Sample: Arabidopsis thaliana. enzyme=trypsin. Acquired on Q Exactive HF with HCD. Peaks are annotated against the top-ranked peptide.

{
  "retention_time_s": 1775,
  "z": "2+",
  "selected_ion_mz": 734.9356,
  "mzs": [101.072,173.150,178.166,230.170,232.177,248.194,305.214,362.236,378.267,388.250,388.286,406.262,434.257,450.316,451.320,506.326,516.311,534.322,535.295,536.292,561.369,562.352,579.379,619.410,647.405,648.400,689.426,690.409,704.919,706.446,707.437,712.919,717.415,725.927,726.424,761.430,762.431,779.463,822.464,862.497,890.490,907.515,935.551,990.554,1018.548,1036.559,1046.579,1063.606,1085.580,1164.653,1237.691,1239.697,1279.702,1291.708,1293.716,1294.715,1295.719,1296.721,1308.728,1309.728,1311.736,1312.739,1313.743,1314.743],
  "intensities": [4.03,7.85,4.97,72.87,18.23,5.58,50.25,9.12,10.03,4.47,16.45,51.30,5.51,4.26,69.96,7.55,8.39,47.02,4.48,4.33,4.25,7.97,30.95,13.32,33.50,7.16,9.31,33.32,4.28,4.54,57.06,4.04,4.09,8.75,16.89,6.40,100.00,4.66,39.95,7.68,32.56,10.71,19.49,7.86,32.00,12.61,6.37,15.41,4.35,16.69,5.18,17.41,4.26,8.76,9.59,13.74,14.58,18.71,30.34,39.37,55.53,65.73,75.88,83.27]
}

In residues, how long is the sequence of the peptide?
A total of 7 residues.

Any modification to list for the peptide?
Yes. To report: a TMTpro tag on the N-terminus and a TMTpro tag on K7.

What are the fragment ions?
{"Q immonium": 101.072, "intact tag": 305.214, "a1": 378.267, "b1": 406.262, "y1": 451.320, "a2": 506.326, "b2-H2O": 516.311, "b2": 534.322, "y2-H2O": 561.369, "y2-NH3": 562.352, "y2": 579.379, "a3": 619.410, "b3": 647.405, "y3-H2O": 689.426, "y3-NH3": 690.409, "y3": 707.437, "parent-H2O++": 725.927, "parent-NH3++": 726.424, "b4": 762.431, "y4": 822.464, "a5": 862.497, "b5": 890.490, "y5": 935.551, "a6": 990.554, "b6": 1018.548, "y6-NH3": 1046.579, "y6": 1063.606}

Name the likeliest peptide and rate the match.
#1 [TMTpro]-TQLDQQK[TMTpro] - confident

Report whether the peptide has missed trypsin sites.
None.

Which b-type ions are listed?
b1, b2, b3, b4, b5 and b6.

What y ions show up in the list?
y1, y2, y3, y4, y5 and y6.